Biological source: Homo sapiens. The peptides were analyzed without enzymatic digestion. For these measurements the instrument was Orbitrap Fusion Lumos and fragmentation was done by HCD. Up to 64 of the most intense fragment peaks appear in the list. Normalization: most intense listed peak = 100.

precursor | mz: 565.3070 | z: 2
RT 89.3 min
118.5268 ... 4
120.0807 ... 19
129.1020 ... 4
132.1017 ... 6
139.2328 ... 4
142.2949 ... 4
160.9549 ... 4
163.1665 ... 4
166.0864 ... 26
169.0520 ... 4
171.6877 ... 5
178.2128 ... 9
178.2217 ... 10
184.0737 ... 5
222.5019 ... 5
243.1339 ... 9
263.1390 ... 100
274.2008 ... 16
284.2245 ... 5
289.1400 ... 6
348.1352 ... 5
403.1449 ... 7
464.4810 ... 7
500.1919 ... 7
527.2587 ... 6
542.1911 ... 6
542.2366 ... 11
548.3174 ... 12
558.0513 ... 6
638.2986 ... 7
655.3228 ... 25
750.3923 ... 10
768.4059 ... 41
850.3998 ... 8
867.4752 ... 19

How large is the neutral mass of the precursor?
It is 1128.599 Da, since (m/z − 1.00728) × 2 gives that value.

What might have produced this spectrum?
* QEHFLIVPF (confidence 99%)

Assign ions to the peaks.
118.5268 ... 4 none
120.0807 ... 19 imm. F
129.1020 ... 4 none
132.1017 ... 6 none
139.2328 ... 4 none
142.2949 ... 4 none
160.9549 ... 4 none
163.1665 ... 4 none
166.0864 ... 26 y(1)+
169.0520 ... 4 none
171.6877 ... 5 none
178.2128 ... 9 none
178.2217 ... 10 none
184.0737 ... 5 none
222.5019 ... 5 none
243.1339 ... 9 none
263.1390 ... 100 y(2)+
274.2008 ... 16 none
284.2245 ... 5 none
289.1400 ... 6 none
348.1352 ... 5 none
403.1449 ... 7 none
464.4810 ... 7 none
500.1919 ... 7 none
527.2587 ... 6 internal-EHFL
542.1911 ... 6 none
542.2366 ... 11 b(4)+
548.3174 ... 12 none
558.0513 ... 6 none
638.2986 ... 7 b(5)-NH3+
655.3228 ... 25 b(5)+
750.3923 ... 10 b(6)-H2O+
768.4059 ... 41 b(6)+
850.3998 ... 8 none
867.4752 ... 19 b(7)+

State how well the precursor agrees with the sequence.
The error is +2.4 ppm, given a calculated m/z of 565.3057.

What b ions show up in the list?
b4, b5, b6 and b7.

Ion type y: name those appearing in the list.
y1 and y2.

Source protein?
Alpha-adducin (ADD1, P35611), residues 177 to 185.